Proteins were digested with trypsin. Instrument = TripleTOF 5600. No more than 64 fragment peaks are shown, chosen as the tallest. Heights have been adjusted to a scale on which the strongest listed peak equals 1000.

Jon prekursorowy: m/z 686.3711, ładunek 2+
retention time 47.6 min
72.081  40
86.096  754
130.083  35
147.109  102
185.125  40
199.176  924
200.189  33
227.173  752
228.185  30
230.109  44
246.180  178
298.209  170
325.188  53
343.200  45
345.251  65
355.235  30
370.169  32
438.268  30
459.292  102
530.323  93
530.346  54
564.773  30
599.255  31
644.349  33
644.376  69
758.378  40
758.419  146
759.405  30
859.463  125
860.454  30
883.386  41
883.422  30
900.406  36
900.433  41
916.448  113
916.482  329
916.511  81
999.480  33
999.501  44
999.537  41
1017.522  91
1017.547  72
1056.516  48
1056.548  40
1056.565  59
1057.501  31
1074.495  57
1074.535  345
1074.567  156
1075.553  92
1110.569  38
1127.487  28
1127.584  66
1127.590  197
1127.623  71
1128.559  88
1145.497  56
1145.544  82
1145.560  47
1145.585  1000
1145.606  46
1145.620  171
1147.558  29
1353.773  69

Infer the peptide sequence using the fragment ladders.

A precursor at m/z 686.3711 with charge 2+ means a neutral mass of 1370.728 Da.

y series | from C-terminus | start H2O + H+ (19.018):
y1 147.109: +128.091 = K
y2 246.180: +99.071 = V
y3 345.251: +99.071 = V
y4 459.292: +114.041 = N
y5 530.323: +71.031 = A
y6 644.376: +114.053 = N
y7 758.419: +114.043 = N
y8 859.463: +101.044 = T
y9 916.482: +57.019 = G
y10 1017.522: +101.040 = T
y ion 1145.585: +128.063 = a gap, perhaps Q, or A + G
Step from the final y ion to the whole peptide (MH+): 226.15 = a mass that would fit L/I + L/I

For the b series, read from the N-terminus and start from a proton (1.007):
b2 227.173: +226.166 = a mass that would fit L/I + L/I
b3 298.209: +71.036 = A
b4 355.235: +57.026 = G

Sequence with mass gaps: <gap 226.166>AGTGTNNANVVK.

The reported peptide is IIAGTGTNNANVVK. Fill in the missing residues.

226.166: II, 226.168 by calculation
The whole peptide comes to 1370.752 Da, against 1370.728 measured.

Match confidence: 99%
Peak assignments:
1145.585: y12
199.176: a2
86.096: imm L/I
227.173: b2
916.482: y9
246.180: y2
298.209: b3
1074.567: y11
758.419: y7
859.463: y8
459.292: y4
147.109: y1
530.323: y5
1075.553: y11 isotope
1017.522: y10
1128.559: y12-NH3
644.376: y6
1127.584: y12-H2O
345.251: y3
343.200: int. IAGT
230.109: int. AGT
999.537: y10-H2O
72.081: imm V
1056.548: y11-H2O
185.125: int. IA
130.083: y1-NH3
1057.501: y11-NH3
564.773: y12-NH3++
355.235: b4
438.268: b5-H2O
860.454: y8 isotope